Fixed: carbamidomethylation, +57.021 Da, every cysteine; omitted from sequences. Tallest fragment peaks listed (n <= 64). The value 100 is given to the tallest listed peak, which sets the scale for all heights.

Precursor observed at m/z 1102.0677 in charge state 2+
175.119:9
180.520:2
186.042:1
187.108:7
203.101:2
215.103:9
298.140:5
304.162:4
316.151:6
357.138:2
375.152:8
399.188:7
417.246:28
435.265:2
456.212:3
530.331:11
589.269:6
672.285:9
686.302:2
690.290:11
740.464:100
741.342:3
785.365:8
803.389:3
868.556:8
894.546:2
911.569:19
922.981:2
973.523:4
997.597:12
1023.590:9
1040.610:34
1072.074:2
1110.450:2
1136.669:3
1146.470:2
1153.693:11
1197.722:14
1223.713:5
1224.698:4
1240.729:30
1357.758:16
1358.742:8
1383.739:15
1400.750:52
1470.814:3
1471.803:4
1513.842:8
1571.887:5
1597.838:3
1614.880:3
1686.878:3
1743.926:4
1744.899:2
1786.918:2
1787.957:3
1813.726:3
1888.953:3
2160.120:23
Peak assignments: 175.119 y1; 304.162 y2; 417.246 y3; 530.331 y4; 740.464 y6; 911.569 y7; 1040.610 y8; 1153.693 y9; 1240.729 y10; 1400.750 y11; 1513.842 y12; 1614.880 y13; 215.103 b2; 316.151 b3; 690.290 b7; 894.546 y7-NH3; 1023.590 y8-NH3; 1136.669 y9-NH3; 1223.713 y10-NH3; 1383.739 y11-NH3; 298.140 b3-H2O; 399.188 b4-H2O; 456.212 b5-H2O; 672.285 b7-H2O; 785.365 b8-H2O; 187.108 a2; 203.101 TT internal; 375.152 TTGD internal
What it could be: {"DVTTGDTLCSIEK(carb)PIILER": 0.90}
Mods: carbamylation on K13
Matched intensity: 73%
Protein match: Elongation factor G 1 (fusA, Q9HWD2)
Precursor neutral mass: 2202.121 Da
Residues the ladder does not order: D1-V2, T4-D6, P14-I15

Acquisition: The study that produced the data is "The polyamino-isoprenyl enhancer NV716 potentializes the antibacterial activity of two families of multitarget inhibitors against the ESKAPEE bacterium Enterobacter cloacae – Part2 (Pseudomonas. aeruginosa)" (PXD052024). Material from Pseudomonas aeruginosa BWHPSA046 was analysed. Experimental condition: strain: PAO1; material: total cell lysate; extract: streptavidin enrichment of desthiobiotin-clicked proteins. Digestion was done with trypsin. Instrument of acquisition: Q Exactive Plus. Fragment m/z values are singly charged equivalents where a charge could be assigned, and as recorded otherwise.